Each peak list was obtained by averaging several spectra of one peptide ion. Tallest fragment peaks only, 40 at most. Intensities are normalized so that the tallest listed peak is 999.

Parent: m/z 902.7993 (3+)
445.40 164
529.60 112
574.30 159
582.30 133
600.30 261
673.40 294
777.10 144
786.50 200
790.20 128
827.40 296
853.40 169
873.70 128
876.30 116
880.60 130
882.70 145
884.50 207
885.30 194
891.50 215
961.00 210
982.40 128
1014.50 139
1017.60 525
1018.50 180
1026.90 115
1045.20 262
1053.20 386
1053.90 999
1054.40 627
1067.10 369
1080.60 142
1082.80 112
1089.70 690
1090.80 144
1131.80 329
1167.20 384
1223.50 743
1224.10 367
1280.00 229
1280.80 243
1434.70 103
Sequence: GDEGGIAPDLQTPQEALDLIVEAINK (confidence 0.90)
Modifications: none
Theoretical neutral mass: 2705.3760 Da
Bonds covered: 14 of 25
From protein: Enolase 1-1 (eno101, P40370)
Location: 209-234
Residues the ladder does not order: G1-I6, P8-L10, P13-A16, D18-L19
Peak assignments:
445.40 164 y4
529.60 112 unassigned
574.30 159 y5
582.30 133 b7-H2O
600.30 261 b7
673.40 294 y6
777.10 144 y14(2+)
786.50 200 y7
790.20 128 b16(2+)
827.40 296 y15(2+)
853.40 169 unassigned
873.70 128 unassigned
876.30 116 unassigned
880.60 130 unassigned
882.70 145 unassigned
884.50 207 unassigned
885.30 194 unassigned
891.50 215 y16(2+)
961.00 210 b19(2+)
982.40 128 unassigned
1014.50 139 y9
1017.60 525 b20(2+)
1018.50 180 unassigned
1026.90 115 unassigned
1045.20 262 y19-H2O(2+)
1053.20 386 unassigned
1053.90 999 y19(2+)
1054.40 627 unassigned
1067.10 369 b21(2+)
1080.60 142 y20-H2O(2+)
1082.80 112 unassigned
1089.70 690 y20(2+)
1090.80 144 unassigned
1131.80 329 b22(2+)
1167.20 384 b23(2+)
1223.50 743 b24(2+)
1224.10 367 unassigned
1280.00 229 unassigned
1280.80 243 b25(2+)
1434.70 103 unassigned

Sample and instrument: Taxon: Schizosaccharomyces pombe. Note that fragmentation was by CID. MS2 resolution: low (0.5 m/z tolerance).